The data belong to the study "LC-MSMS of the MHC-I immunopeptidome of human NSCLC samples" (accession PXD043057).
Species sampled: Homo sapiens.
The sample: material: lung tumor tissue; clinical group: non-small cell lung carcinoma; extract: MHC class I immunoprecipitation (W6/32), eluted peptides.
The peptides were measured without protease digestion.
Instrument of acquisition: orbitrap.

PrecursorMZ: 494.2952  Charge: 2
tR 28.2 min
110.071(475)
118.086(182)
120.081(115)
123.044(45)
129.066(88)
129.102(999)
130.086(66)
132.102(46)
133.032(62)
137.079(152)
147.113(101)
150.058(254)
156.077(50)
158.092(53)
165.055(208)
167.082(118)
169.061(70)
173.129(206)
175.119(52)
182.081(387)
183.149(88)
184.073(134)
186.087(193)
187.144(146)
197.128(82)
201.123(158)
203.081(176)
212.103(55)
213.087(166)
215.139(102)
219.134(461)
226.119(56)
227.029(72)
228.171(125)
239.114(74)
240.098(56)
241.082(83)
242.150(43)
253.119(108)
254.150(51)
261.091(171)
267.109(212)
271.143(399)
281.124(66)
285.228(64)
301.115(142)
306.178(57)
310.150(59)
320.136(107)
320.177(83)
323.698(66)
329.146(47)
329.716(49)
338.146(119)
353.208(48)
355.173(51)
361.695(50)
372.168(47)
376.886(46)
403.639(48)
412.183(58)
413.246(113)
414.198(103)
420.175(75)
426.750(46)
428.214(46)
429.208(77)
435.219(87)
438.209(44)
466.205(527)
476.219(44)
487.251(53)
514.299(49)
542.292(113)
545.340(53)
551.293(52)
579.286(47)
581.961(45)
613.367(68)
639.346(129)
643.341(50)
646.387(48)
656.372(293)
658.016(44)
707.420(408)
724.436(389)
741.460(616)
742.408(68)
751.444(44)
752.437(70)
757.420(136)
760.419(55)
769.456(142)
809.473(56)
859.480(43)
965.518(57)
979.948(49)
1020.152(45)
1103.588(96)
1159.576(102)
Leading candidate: KVKDGQLTV
How sure: high
Modifications: none
Calculated mass: 986.5760 Da
Precursor mass error: -0.2 ppm
Explained intensity: 19%
Bond coverage: 5 of 8
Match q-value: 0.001
Protein match: Large subunit GTPase 1 homolog (LSG1, Q9H089)
Residues: 381-389
Taxon: Homo sapiens
Neutral mass: 986.576 Da
Matched peaks: 741.460 is a7; 219.134 is y2; 656.372 is b6; 118.086 is y1; 201.123 is y2-18; 769.456 is b7; 639.346 is b6-17; 228.171 is b2; 320.177 is b6-17^2; 742.408 is y7-18; 760.419 is y7; 426.750 is b8-18^2; 751.444 is b7-18; 859.480 is y8